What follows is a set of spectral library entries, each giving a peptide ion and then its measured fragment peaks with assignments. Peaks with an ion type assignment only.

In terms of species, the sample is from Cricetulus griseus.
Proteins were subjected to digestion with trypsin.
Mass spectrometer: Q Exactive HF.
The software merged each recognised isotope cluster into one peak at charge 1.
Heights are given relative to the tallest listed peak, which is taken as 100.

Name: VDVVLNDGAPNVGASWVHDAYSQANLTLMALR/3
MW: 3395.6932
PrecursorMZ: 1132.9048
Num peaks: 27
175.1191 12 y1
187.1080 6 a2
212.1022 11 int(PN)
213.1598 7 int(VL)
215.1029 20 b2
311.1722 8 int(PNV)
314.1710 64 b3
359.2397 7 y3
413.2404 12 b4
427.2568 17 int(DVVL)
490.2807 8 y4
704.4155 13 y6
852.4247 7 y15²⁺
931.5380 13 y8
1002.5781 22 y9
1217.6689 36 y11
1380.7230 25 y12
1451.7701 47 y13
1566.8008 21 y14
1703.8531 77 y15
2204.0813 17 y20
2303.1516 10 y21
2497.2405 17 y23-NH3
2514.2588 100 y23
2642.3115 28 y25
2757.3257 9 y26
2871.3899 8 y27
Confidence: 0.99